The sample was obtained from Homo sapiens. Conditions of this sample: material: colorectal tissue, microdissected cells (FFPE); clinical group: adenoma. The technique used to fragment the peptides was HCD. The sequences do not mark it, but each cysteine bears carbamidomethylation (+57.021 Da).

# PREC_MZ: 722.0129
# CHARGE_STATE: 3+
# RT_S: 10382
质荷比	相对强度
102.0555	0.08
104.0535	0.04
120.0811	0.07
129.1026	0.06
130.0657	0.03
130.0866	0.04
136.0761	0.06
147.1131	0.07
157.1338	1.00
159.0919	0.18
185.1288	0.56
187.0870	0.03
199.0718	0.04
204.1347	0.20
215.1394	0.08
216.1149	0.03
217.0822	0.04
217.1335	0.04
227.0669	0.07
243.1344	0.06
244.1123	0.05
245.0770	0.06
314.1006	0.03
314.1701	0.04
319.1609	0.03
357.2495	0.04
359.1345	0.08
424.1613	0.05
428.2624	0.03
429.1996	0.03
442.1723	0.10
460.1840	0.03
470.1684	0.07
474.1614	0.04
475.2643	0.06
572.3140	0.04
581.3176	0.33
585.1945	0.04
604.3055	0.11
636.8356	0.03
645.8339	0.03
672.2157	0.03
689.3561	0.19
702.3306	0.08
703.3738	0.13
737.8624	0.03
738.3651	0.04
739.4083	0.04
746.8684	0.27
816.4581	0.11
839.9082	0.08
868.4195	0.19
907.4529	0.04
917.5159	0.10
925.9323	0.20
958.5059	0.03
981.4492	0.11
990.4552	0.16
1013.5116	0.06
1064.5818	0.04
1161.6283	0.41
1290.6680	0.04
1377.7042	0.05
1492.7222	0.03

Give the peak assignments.
157.1338 a2, 185.1288 b2, 1161.6283 y10, 581.3176 y10^2, 746.8684 y13^2, 204.1347 y2, 925.9323 y16^2, 689.3561 y12^2, 868.4195 y15^2, 159.0919 immonium W, 990.4552 y17^2, 703.3738 y6, 604.3055 y5, 981.4492 y17-H2O^2, 816.4581 y7, 839.9082 y14^2, 102.0555 immonium E, 359.1345 int DGW, 215.1394 int TL, 227.0669 int ED-H2O, 147.1131 y1, 120.0811 immonium F, 475.2643 y4, 129.1026 y1-H2O, 245.0770 int ED, 243.1344 int LE, 1377.7042 y12, 314.1701 b3, 217.0822 int SE, 199.0718 int SE-H2O, 474.1614 int DGWD, 738.3651 y13-H2O^2 M+1, 1290.6680 y11, 572.3140 y10-H2O^2, 130.0866 y1-NH3, 1064.5818 y9, 1492.7222 y13, 636.8356 y11-H2O^2, 645.8339 y11^2, 737.8624 y13-H2O^2, 429.1996 b4, 319.1609 y3

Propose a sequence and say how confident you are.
{"ALEDGWDSEPFTLVERDGK": 0.99}